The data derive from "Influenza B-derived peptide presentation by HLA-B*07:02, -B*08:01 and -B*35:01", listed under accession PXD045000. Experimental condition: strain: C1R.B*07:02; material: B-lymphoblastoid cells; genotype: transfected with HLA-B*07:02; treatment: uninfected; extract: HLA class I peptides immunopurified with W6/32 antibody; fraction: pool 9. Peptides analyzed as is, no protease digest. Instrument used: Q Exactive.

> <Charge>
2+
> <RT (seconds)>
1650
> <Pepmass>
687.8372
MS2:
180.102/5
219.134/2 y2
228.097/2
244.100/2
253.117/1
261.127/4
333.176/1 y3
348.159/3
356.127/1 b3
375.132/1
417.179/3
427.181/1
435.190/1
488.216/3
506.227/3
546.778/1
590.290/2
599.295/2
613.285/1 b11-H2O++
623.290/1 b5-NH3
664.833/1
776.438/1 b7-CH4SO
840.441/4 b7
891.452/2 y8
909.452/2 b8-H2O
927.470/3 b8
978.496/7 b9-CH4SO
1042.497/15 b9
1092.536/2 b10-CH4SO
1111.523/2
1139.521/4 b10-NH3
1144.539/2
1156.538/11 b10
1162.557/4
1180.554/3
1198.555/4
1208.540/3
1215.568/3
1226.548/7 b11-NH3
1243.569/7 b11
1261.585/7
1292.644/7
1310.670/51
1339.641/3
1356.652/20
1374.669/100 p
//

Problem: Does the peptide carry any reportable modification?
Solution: Yes; cyclisation to pyroglutamate on the N-terminus and oxidation on M3.

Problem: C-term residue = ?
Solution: Leucine or isoleucine [L/I].

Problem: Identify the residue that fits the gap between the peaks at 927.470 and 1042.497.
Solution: The distance between the peaks is 115.027, which fits the residue mass of aspartate (D), 115.027.

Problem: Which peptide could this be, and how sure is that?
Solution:
1) [-17.0265]-QPM[+15.9949]KRTVSDNSL: 99%

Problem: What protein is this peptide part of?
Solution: Formin-binding protein 1 (FNBP1, Q96RU3), residues 289 to 300.